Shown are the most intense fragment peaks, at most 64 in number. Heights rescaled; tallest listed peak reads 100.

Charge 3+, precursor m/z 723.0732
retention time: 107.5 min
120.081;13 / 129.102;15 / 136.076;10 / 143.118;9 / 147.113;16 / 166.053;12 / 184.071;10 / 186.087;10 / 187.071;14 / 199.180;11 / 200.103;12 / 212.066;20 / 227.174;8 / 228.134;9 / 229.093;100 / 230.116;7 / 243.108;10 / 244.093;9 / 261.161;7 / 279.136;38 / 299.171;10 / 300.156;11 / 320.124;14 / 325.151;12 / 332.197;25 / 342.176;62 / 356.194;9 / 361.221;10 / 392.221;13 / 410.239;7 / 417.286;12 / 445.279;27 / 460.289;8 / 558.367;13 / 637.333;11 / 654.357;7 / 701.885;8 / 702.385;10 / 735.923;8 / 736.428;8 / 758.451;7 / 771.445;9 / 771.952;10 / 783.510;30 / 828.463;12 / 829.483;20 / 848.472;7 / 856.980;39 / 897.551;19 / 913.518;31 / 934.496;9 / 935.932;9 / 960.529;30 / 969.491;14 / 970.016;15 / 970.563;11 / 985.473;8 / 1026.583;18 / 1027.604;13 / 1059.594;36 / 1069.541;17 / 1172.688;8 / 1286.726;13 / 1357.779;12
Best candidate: NNLLGNALANIVMANGNKVVK
Reliability: firm
PTMs: none; Chemical formula: C93H163N29O28S; Calculated monoisotopic mass: 2166.1943 Da; Error: +1.6 ppm; Share of listed intensity explained: 53%; Species: Bacteroides intestinalis
Annotated peaks:
m/z 147.113: y1+
m/z 758.451: y7+
m/z 829.483: y8+
m/z 960.529: y9+
m/z 1059.594: y10+
m/z 1172.688: y11+
m/z 1286.726: y12+
m/z 1357.779: y13+
m/z 735.923: y14++
m/z 771.445: y15++
m/z 828.463: y16++
m/z 856.980: y17++
m/z 913.518: y18++
m/z 229.093: b2+
m/z 342.176: b3+
m/z 129.102: y1-H2O+
m/z 848.472: y17-NH3++
m/z 212.066: b2-NH3+
m/z 325.151: b3-NH3+
m/z 186.087: internal NA
m/z 199.180: internal LL-CO
m/z 227.174: internal LL
m/z 228.134: internal NL
m/z 243.108: internal GNA
m/z 299.171: internal NAL
m/z 356.194: internal LGNA
m/z 736.428: y14++ 13C
m/z 771.952: y15++ 13C

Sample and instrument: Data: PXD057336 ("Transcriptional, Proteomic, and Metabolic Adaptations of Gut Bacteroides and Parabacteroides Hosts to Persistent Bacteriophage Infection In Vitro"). Cleavage enzyme: trypsin. Acquisition: HCD on Orbitrap Exploris 480.